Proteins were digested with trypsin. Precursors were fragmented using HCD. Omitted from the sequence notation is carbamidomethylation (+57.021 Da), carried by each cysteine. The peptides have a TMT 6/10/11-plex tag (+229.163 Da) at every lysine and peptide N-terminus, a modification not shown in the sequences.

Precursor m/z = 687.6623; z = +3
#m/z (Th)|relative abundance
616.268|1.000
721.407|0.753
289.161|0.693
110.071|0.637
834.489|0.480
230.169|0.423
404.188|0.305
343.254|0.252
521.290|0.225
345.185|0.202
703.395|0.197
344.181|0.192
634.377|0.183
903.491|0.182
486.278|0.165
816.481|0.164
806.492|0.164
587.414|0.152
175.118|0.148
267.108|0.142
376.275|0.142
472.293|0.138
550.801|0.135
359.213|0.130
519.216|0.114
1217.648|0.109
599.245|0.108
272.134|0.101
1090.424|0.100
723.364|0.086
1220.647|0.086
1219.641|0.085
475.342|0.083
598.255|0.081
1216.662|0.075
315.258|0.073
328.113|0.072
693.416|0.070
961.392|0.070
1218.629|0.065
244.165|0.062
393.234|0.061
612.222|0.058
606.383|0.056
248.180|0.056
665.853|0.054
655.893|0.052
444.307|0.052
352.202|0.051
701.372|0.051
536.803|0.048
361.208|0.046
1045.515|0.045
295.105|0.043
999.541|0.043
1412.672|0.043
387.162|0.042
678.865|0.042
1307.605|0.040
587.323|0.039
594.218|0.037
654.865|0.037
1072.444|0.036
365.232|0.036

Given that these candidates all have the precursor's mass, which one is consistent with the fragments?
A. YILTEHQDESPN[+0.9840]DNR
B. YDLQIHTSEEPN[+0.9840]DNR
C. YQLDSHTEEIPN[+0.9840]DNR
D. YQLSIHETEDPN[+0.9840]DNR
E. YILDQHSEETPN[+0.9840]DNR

Select D (YQLSIHETEDPN[+0.9840]DNR).

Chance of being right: 99%
Marked peaks:
mz,ion
110.071,imm(H)
175.118,y1
230.169,tag ion
267.108,int(HE)
272.134,y2-NH3
289.161,y2
328.113,int(DPN[+0.9840])
387.162,y3-NH3
393.234,b1
404.188,y3
486.278,b6^2+
519.216,y4
521.290,b2
550.801,b7^2+
598.255,y5-H2O
599.245,y5-NH3
606.383,a3
616.268,y5
634.377,b3
665.853,b9^2+
693.416,a4
703.395,b4-H2O
721.407,b4
723.364,b10^2+
806.492,a5
816.481,b5-H2O
834.489,b5
961.392,y8
1090.424,y9